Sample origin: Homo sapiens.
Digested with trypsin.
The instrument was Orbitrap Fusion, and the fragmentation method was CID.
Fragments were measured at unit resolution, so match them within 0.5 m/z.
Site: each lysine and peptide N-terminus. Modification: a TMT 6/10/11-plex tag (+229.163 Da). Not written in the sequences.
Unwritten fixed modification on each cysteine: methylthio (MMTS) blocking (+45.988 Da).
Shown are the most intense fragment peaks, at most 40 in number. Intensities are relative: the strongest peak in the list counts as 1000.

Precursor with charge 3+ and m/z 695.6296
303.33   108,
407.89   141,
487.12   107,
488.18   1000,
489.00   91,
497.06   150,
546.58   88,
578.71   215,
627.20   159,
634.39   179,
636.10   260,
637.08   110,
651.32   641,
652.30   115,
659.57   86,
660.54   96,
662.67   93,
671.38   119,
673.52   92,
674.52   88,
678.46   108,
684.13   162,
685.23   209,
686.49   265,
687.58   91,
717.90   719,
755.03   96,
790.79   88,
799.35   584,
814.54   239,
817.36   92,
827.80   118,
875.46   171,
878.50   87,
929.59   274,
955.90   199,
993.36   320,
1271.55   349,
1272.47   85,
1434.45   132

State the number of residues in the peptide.
It has 14 residues.

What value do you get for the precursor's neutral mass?
2083.867 Da; that is (m/z − 1.00728) times 3.

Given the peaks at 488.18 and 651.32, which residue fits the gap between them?
The interval measures 163.14 and matches tyrosine (Y), residue mass 163.06.

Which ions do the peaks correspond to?
303.33 = y(2), 488.18 = y(4), 651.32 = y(5), 814.54 = y(6), 407.89 = y(6)++, 929.59 = y(7), 546.58 = y(8)++, 487.12 = b(2), 634.39 = b(3), 878.50 = b(5), 993.36 = b(6), 578.71 = b(7)++, 1271.55 = b(8), 636.10 = b(8)++, 1434.45 = b(9), 717.90 = b(9)++, 799.35 = b(10)++, 827.80 = b(11)++, 955.90 = b(13)++, 627.20 = b(8)-H2O++, 489.00 = y(4) M+1, 652.30 = y(5) M+1, 1272.47 = b(8) M+1

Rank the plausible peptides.
  QEM(+15.99)EDDYDYYGQQR: 99%

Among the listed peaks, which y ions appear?
y2, y4, y5, y6, y7 and y8.

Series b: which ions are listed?
b2, b3, b5, b6, b7, b8, b9, b10, b11 and b13.

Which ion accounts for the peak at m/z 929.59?
m/z: 929.59 | Ion: y(7) | Description: the last 7 residues (DYYGQQR), charge 1+